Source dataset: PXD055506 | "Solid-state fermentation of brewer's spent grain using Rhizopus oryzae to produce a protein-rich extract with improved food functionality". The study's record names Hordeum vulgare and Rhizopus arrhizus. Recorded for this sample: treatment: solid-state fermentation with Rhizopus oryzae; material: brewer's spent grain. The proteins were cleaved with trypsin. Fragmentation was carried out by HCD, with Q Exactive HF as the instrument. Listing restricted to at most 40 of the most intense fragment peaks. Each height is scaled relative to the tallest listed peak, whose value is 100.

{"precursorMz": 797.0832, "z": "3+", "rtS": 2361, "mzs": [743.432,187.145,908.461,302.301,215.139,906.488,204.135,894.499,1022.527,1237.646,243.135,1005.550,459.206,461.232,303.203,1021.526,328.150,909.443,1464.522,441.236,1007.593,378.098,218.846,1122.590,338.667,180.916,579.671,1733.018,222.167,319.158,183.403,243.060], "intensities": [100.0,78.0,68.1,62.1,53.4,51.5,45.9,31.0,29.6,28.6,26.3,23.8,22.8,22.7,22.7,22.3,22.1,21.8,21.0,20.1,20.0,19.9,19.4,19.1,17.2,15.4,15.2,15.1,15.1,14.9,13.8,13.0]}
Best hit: TLTAVHSAILDDM(+15.99)VYPTEIVGK
Probability correct: 0.90
Chemical formula: C106H173N25O35S
Calculated mass: 2388.2247 Da
Share of listed intensity explained: 56%
Precursor neutral mass: 2388.228 Da
Order not shown by the fragments: T1-L2, T3-I9, P16-I19, G21-K22
Peak annotations: 187.145: a2 | 204.135: y2 | 215.139: b2 | 243.135: int. EI | 303.203: y3 | 328.150: int. PTE | 378.098: int. DDM(+15.99) | 441.236: int. PTEI | 743.432: y7 | 894.499: b9 | 906.488: y8 | 1005.550: y9 | 1007.593: b10 | 1237.646: b12